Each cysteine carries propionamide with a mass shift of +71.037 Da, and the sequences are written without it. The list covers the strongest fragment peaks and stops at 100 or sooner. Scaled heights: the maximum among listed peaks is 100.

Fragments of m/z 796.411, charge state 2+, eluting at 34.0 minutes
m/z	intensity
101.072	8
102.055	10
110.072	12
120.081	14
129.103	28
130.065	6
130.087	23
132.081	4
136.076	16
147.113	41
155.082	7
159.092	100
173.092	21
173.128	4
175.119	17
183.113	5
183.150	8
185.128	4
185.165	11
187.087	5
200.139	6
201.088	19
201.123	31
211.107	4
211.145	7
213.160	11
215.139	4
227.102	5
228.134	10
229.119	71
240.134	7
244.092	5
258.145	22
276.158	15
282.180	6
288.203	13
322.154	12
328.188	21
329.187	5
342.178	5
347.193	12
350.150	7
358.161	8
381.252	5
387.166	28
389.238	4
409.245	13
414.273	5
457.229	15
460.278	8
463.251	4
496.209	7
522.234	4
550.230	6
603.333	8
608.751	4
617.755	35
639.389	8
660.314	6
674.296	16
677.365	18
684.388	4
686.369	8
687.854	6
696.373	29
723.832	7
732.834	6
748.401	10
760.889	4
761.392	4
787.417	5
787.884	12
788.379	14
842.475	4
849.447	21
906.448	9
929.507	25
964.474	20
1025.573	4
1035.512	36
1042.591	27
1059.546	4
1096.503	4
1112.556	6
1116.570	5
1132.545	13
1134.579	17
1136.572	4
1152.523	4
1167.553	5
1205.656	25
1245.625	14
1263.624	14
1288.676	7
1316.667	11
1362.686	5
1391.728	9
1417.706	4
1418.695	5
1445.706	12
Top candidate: AEWYLSRPELAEK, 99%
Modified residues: none
Intensity explained: 51%
Cleavages seen: 11 of 12
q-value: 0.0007
Cleavage: one end was not made by the enzyme
What each peak is:
y(1) +K 147.113
y(2) +E 276.158
y(3) +A 347.193
y(4) +L 460.278
y(6) +PE 686.369
y(7) +R 842.475
y(8) +S 929.507
y(9) +L 1042.591
y(10) +Y 1205.656
y(10)^2 603.333
y(11) +W 1391.728
y(11)^2 696.373
y(12)^2 +E 760.889
b(2) +AE 201.088
b(3) +W 387.166
b(4) +Y 550.230
b(7) +LSR 906.448
b(9) +PE 1132.545
b(10) +L 1245.625
b(11) +A 1316.667
b(12) +E 1445.706
y(1)-H2O 129.103
y(1)-NH3 130.087
y(2)-H2O 258.145
y(9)-NH3 1025.573
y(11)-NH3^2 687.854
a(2) 173.092
a(4) 522.234
a(11) 1288.676
a(12) 1417.706
LS-CO internal 173.128
LS-H2O internal 183.113
LA internal 185.128
LS internal 201.123
PE internal 227.102
WY-CO internal 322.154
WY internal 350.150
Imm-E 102.055
Imm-Y 136.076
Imm-W 159.092
y(12)^2 M+1 761.392

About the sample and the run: The protein sample was treated with trypsin for digestion. The data come from Q Exactive.